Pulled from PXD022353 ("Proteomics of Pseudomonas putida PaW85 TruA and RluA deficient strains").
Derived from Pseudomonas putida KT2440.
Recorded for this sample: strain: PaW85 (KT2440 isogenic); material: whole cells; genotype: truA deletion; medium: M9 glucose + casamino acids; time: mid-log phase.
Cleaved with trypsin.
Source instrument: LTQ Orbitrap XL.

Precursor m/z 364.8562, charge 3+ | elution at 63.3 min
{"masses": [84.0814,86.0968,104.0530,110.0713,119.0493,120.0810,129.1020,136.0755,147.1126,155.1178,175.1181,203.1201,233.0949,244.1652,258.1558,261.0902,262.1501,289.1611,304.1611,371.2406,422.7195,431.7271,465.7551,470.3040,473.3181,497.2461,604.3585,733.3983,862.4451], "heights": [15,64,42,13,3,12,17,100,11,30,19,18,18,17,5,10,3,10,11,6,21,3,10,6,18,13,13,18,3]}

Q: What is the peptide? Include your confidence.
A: VMEEMGLRK
Estimated probability: 99%

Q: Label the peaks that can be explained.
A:
147.11	y1
473.32	y4
604.36	y5
733.40	y6
862.45	y7
431.73	y7²⁺
497.25	y8²⁺
129.10	y1-H2O
422.72	y7-H2O²⁺
203.12	a2
233.09	internal-ME-CO
261.09	internal-ME
84.08	immonium K-NH3
86.10	immonium L/I
104.05	immonium M